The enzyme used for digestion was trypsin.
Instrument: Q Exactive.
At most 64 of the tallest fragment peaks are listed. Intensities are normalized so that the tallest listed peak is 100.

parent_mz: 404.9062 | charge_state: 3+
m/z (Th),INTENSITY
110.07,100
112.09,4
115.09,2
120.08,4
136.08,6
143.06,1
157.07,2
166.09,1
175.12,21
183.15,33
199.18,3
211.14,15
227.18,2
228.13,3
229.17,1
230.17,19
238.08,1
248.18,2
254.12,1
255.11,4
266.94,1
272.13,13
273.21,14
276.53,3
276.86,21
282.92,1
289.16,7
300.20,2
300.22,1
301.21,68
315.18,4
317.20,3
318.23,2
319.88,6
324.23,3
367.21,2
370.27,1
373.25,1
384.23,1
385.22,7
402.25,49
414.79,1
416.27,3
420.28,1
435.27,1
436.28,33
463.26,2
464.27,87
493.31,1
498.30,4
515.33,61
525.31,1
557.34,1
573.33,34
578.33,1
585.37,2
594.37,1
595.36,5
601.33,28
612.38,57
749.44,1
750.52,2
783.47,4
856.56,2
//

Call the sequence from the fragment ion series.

Converting the precursor at m/z 404.9062 (3+) to neutral mass gives 1211.697 Da.

We read the y series from the C-terminus, starting from water plus a proton (19.018):
y1 175.12: +156.10 = R
y2 289.16: +114.04 = N
y3 402.25: +113.09 = L/I
y4 515.33: +113.08 = L/I
y5 612.38: +97.05 = P
y6 749.44: +137.06 = H
MH+ minus the last y ion: 463.26 = a gap, perhaps A + Y, or F + S, or H + P, after taking off the terminal +229.16

b ions in order from the N-terminus, measured from a proton (1.007):
b1 301.21: +300.20 = A with the terminal +229.16
b2 464.27: +163.06 = Y
b3 601.33: +137.06 = H

Answer: the peptide is [TMT6plex]-AYHPLLNR, with calculated mass 1211.698 Da. The ladders do not distinguish L from I.

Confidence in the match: firm
Ion assignments:
m/z 110.07: Imm-H
m/z 112.09: Imm-R-17
m/z 136.08: Imm-Y
m/z 175.12: y1
m/z 183.15: int(PL-28)
m/z 199.18: int(LL-28)
m/z 211.14: int(PL)
m/z 227.18: int(LL)
m/z 228.13: int(LN)
m/z 230.17: tag ion
m/z 272.13: y2-17
m/z 273.21: a1
m/z 289.16: y2
m/z 301.21: b1
m/z 324.23: int(PLL)
m/z 384.23: y3-18
m/z 385.22: y3-17
m/z 402.25: y3
m/z 436.28: a2
m/z 464.27: b2
m/z 498.30: y4-17
m/z 515.33: y4
m/z 573.33: a3
m/z 595.36: y5-17
m/z 601.33: b3
m/z 612.38: y5
m/z 749.44: y6